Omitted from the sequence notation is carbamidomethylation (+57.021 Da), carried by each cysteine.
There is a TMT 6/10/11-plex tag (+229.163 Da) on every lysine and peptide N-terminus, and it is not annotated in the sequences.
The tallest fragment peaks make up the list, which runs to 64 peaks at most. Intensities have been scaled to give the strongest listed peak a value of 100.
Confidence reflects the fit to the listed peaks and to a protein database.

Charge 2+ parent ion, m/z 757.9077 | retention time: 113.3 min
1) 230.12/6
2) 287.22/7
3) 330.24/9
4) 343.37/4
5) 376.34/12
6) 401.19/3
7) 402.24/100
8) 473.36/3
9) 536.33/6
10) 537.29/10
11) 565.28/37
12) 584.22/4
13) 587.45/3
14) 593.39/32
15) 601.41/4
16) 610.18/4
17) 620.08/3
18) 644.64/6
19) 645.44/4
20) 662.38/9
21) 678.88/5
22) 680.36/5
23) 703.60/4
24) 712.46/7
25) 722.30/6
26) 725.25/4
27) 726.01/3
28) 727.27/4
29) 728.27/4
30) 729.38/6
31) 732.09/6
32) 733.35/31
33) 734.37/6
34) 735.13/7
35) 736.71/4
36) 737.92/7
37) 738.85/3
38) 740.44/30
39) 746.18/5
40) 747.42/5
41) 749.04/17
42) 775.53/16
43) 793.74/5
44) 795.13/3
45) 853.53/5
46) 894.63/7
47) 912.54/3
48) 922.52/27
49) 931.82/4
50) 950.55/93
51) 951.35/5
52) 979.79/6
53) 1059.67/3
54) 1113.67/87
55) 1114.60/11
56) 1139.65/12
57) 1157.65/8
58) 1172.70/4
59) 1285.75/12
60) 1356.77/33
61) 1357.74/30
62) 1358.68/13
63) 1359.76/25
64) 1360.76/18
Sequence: GDYPLFGCK
Certainty: 0.99
Molecular formula: C64[13C]8H109N13[15N]2O18S
Theoretical neutral mass: 1513.8005 Da
Error: +0.2 ppm
Protein's organism: Homo sapiens
Residues the ladder does not order: none
Interpreted peaks: 287.22 is b1; 376.34 is y1; 402.24 is b2; 536.33 is y2; 537.29 is a3; 565.28 is b3; 593.39 is y3; 662.38 is b4; 740.44 is y4; 749.04 is p-H2O^2+; 775.53 is b5; 853.53 is y5; 894.63 is a6; 922.52 is b6; 950.55 is y6; 1113.67 is y7; 1114.60 is y7 13C; 1139.65 is b8

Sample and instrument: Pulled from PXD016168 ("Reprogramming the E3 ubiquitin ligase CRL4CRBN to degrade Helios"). Sample species: Homo sapiens. Recorded for this sample: run type: fraction series; strain: Jurkat; material: cells; health: T-cell acute lymphoblastic leukemia cell line; time: 4 hours; tmt channels: vehicle (DMSO) x3, ALV1 1 µM, ALV2 1 µM; fraction: 21. The protease used was trypsin. Which instrument and fragmentation? Orbitrap Fusion Lumos and CID. Fragment m/z values are accurate only to about 0.5.